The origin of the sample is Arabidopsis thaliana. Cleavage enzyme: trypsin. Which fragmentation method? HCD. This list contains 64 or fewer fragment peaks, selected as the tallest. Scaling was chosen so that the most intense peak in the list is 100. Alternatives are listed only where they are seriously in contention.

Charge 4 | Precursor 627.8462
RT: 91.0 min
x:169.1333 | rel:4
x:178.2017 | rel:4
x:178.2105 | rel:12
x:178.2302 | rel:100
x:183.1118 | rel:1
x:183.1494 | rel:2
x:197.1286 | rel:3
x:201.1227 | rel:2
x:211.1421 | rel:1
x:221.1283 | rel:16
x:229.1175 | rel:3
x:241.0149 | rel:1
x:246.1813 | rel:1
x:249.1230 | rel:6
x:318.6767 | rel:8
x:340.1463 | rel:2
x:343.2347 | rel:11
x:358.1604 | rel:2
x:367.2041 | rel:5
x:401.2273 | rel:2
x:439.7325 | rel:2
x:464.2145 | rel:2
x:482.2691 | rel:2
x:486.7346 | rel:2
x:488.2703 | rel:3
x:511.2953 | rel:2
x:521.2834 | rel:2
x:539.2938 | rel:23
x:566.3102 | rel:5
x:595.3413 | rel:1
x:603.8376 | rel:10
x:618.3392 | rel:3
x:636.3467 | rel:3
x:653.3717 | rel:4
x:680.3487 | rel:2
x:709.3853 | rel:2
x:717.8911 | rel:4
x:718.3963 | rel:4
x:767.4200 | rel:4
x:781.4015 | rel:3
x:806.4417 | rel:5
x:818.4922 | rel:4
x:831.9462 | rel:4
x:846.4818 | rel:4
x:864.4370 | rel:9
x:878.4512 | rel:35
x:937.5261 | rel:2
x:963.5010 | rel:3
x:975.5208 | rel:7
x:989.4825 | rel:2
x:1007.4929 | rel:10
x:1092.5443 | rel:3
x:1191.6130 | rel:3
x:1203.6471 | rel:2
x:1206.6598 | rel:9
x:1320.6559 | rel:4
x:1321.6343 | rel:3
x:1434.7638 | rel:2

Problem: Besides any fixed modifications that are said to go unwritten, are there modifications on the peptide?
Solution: No reportable modification.

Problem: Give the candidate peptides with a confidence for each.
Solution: ERPVGPPLEVEVPFRPPPGDPVK (high)

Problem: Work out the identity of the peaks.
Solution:
y2: 246.1813
b6^2: 318.6767
y3: 343.2347
EVE internal: 358.1604
b7^2: 367.2041
PFR internal: 401.2273
PPPGD internal: 464.2145
b4: 482.2691
b9^2: 488.2703
a5: 511.2953
b5-18: 521.2834
b5: 539.2938
y11^2: 603.8376
b6-18: 618.3392
b6: 636.3467
y12^2: 653.3717
y7: 709.3853
y13^2: 717.8911
y13^2+i: 718.3963
y14^2: 767.4200
y8: 806.4417
a8: 818.4922
y15^2: 831.9462
b8: 846.4818
b9: 975.5208
b11: 1203.6471
y11: 1206.6598
y13: 1434.7638